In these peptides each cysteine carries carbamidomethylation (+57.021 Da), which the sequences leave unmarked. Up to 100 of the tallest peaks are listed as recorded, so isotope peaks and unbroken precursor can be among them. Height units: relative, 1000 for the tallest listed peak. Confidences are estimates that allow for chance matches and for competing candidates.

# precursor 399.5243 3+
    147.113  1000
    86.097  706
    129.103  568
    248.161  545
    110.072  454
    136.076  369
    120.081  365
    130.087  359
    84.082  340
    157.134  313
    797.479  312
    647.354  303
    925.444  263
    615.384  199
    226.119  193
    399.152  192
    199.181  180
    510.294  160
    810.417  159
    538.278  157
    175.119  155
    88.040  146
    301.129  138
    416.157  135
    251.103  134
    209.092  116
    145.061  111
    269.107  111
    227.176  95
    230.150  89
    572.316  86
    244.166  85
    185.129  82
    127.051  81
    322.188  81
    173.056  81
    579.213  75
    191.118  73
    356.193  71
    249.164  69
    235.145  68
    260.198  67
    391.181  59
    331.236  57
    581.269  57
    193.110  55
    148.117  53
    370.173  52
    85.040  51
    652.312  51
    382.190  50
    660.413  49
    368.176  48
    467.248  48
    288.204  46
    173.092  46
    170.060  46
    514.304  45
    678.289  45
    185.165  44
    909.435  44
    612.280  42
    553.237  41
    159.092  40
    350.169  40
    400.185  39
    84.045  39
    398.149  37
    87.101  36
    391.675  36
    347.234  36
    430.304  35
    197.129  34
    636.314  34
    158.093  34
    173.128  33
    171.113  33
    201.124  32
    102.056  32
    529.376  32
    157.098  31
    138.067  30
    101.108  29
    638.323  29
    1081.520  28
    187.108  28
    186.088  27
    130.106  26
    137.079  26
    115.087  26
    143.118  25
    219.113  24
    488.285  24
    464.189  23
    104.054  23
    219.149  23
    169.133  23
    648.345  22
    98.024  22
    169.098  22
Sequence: DGVDYHYVTK (confident, 99%)
Elemental formula: C54H77N13O18; Calculated monoisotopic mass: 1195.5510 Da; Precursor mass error: +0.1 ppm; From protein: guanylate kinase (SMACR_01050, A0A8S8ZW15); Protein positions: 73-82; Organism: Sordaria macrospora; Measured neutral mass: 1195.551 Da
Fragment matches: 84.082 [immonium K-NH3]; 88.040 [a1+]; 101.108 [immonium K]; 110.072 [immonium H]; 129.103 [y1-H2O+]; 130.087 [y1-NH3+]; 130.106 [y1-H2O+ M+1]; 136.076 [immonium Y]; 137.079 [immonium Y M+1]; 145.061 [a2+]; 147.113 [y1+]; 148.117 [y1+ M+1]; 173.056 [b2+]; 230.150 [y2-H2O+]; 248.161 [y2+]; 249.164 [y2+ M+1]; 347.234 [y3+]; 416.157 [internal DYH]; 510.294 [y4+]; 647.354 [y5+]; 810.417 [y6+]; 925.444 [y7+]

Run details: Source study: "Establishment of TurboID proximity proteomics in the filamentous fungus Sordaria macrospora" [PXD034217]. The sample was taken from Sordaria macrospora. Peptides were generated by digestion with trypsin. Measured on Q Exactive HF. These are deconvoluted peaks, so an ion of higher charge, the precursor included, can appear at its 1+ m/z.